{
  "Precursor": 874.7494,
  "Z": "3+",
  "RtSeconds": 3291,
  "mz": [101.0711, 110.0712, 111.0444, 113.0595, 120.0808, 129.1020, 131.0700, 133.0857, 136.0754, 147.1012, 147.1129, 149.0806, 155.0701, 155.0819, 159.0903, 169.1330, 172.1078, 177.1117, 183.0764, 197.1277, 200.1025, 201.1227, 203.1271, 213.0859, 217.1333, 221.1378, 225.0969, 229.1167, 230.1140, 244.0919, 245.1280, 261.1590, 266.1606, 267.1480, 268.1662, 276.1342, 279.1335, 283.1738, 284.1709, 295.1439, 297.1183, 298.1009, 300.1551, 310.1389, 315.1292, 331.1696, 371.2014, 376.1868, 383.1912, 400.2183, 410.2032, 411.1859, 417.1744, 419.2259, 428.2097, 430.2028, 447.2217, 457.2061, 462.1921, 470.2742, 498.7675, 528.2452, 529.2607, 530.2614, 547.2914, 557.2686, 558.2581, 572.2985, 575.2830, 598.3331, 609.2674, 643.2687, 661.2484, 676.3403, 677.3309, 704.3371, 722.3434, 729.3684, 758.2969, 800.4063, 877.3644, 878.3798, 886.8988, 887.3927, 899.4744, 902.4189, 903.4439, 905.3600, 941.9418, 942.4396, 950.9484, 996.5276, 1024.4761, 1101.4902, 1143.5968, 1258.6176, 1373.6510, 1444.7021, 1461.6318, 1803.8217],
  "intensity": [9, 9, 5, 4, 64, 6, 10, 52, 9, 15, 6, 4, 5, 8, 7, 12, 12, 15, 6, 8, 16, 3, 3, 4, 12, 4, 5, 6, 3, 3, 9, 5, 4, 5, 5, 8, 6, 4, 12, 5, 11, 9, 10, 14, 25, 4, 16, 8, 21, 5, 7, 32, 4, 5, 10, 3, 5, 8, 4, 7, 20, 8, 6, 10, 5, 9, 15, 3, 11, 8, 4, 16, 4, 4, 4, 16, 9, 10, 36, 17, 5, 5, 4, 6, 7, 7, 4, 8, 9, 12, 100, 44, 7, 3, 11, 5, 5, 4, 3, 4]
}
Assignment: QADLFFPPDFADDFPVAMQVSHK
Reliability: secure
Monoisotopic mass: 2621.2261 Da
Error: +0.1 ppm
Cleavages seen: 19 of 22
Precursor neutral mass: 2621.226 Da
Marked peaks: 147.1129 y1, 284.1709 y2, 371.2014 y3, 470.2742 y4, 598.3331 y5, 729.3684 y6, 800.4063 y7, 899.4744 y8, 996.5276 y9, 498.7675 y9^2+, 1143.5968 y10, 572.2985 y10^2+, 1258.6176 y11, 1373.6510 y12, 1444.7021 y13, 1803.8217 y16, 902.4189 y16^2+, 950.9484 y17^2+, 1024.4761 y18^2+, 200.1025 b2, 315.1292 b3, 428.2097 b4, 575.2830 b5, 722.3434 b6, 129.1020 y1-18, 266.1606 y2-18, 267.1480 y2-17, 941.9418 y17-18^2+, 942.4396 y17-17^2+, 183.0764 b2-17, 297.1183 b3-18, 298.1009 b3-17, 410.2032 b4-18, 411.1859 b4-17, 557.2686 b5-18, 558.2581 b5-17, 704.3371 b6-18, 1461.6318 b13-18, 101.0711 a1, 172.1078 a2, 400.2183 a4, 169.1330 internal PV-28, 197.1277 internal PV, 201.1227 internal DL-28, 213.0859 internal PD, 217.1333 internal FP-28, 225.0969 internal SH, 229.1167 internal DL, 245.1280 internal FP, 261.1590 internal LF, 268.1662 internal PVA, 295.1439 internal FF, 300.1551 internal ADL, 310.1389 internal PPD, 376.1868 internal DLF, 447.2217 internal ADLF, 457.2061 internal FPPD, 528.2452 internal PPDFA, 643.2687 internal PPDFAD, 661.2484 internal PDFADD, 110.0712 imm(H), 120.0808 imm(F)

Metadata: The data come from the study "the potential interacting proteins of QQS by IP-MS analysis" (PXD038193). Taxon: Arabidopsis thaliana. Sample conditions: material: anthers; time: flower stage 12-15; genotype: QQS overexpression (35S:QQS-Flag); extract: anti-FLAG immunoprecipitation. Digestion was done with trypsin. Precursors were fragmented using HCD; instrument: LTQ.